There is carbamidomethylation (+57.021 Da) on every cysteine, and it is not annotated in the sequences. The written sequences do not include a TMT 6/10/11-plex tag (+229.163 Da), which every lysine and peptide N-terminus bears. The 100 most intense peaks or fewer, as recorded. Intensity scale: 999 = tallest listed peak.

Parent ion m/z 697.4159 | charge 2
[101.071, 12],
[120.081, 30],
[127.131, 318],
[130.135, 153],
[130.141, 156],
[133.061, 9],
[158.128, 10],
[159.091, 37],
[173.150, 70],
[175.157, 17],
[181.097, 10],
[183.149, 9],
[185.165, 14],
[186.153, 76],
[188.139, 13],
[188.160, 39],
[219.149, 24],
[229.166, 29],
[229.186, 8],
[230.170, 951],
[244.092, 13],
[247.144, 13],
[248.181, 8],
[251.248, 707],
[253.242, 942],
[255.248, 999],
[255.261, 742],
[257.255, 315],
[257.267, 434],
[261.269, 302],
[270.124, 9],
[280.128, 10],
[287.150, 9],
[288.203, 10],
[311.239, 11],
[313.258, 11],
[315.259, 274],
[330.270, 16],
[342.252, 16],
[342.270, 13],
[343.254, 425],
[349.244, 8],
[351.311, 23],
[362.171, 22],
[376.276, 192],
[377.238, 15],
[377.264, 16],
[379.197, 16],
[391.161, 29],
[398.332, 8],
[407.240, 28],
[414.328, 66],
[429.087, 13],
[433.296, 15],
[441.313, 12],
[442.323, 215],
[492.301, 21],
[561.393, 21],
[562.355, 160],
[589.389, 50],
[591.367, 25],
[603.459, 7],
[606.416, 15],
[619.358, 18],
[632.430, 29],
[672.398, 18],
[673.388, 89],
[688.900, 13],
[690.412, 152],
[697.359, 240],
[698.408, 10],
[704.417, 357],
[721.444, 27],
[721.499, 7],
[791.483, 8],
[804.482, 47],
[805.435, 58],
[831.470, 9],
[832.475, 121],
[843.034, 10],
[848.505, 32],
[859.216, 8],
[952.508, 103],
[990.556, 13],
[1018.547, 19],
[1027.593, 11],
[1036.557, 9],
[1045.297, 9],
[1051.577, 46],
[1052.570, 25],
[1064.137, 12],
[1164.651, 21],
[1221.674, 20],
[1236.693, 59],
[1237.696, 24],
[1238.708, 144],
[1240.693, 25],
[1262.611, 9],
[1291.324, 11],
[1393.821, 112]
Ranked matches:
  LVFDQWK - almost certain
PTMs: only the fixed ones
Formula: C62[13C]8H106N12[15N]2O15
Mass error: +0.1 ppm
Explained intensity: 42%
Neutral mass: 1392.817 Da
Peaks accounted for: {"376.276": "y(1)", "562.355": "y(2)", "690.412": "y(3)", "805.435": "y(4)", "952.508": "y(5)", "1051.577": "y(6)", "343.254": "b(1)", "442.323": "b(2)", "589.389": "b(3)", "704.417": "b(4)", "832.475": "b(5)", "1018.547": "b(6)", "672.398": "y(3)-18", "673.388": "y(3)-17", "315.259": "a(1)", "414.328": "a(2)", "561.393": "a(3)", "804.482": "a(5)", "990.556": "a(6)", "688.900": "p-17^2+", "1393.821": "p", "362.171": "internal-VFD", "391.161": "internal-FDQ", "101.071": "immonium Q", "120.081": "immonium F", "159.091": "immonium W", "230.170": "whole tag", "127.131": "reporter ion", "130.135": "reporter ion", "130.141": "reporter ion"}

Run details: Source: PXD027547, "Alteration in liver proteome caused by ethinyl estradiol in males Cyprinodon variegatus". Derived from Cyprinodon variegatus. Sample details: run type: fraction series; material: liver; sex: male; TMT mix: 5 ethinyl estradiol 100 ng/L pools and 5 solvent control (DMSO) pools; time: 7 days exposure. Digestion: trypsin. Data acquired on LTQ Orbitrap Elite.